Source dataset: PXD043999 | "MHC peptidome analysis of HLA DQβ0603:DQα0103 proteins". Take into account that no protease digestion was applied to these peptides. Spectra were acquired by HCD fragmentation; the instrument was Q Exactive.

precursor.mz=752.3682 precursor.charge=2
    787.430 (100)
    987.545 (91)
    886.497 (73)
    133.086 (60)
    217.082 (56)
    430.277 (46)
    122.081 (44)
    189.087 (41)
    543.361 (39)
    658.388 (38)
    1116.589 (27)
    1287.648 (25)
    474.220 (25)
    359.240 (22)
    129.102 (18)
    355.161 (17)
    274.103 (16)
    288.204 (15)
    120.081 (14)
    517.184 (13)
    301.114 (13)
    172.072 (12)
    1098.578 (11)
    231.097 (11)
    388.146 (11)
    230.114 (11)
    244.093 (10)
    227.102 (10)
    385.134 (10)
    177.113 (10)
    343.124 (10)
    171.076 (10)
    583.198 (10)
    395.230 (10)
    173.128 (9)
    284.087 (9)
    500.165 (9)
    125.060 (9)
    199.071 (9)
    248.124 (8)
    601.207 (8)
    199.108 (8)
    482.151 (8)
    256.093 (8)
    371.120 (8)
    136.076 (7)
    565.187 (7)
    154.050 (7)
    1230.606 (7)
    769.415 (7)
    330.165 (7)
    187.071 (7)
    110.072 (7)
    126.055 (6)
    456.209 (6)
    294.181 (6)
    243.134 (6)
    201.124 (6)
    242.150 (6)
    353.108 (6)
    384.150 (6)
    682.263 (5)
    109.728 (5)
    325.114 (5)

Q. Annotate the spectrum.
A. 172.07 [internal-GN], 173.13 [internal-TV-CO], 187.07 [internal-EG], 189.09 [a2], 199.07 [b2-H2O], 201.12 [internal-TV], 217.08 [b2], 231.10 [internal-ET], 244.09 [internal-NE], 256.09 [b3-H2O], 274.10 [b3], 288.20 [y2], 301.11 [internal-EGN], 330.17 [internal-ETV], 359.24 [y3], 371.12 [b4-NH3], 388.15 [b4], 430.28 [y4], 500.17 [b5-NH3], 517.18 [b5], 543.36 [y5], 601.21 [b6-NH3], 658.39 [y6], 769.42 [y7-H2O], 787.43 [y7], 886.50 [y8], 987.55 [y9], 1098.58 [y10-H2O], 1116.59 [y10], 1287.65 [y12]

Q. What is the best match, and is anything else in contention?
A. SEGNETVEDIAARL
How sure: secure

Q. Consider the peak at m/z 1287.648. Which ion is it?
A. That's y12 at m/z 1287.648, in other words the last 12 residues (GNETVEDIAARL), charge 1+.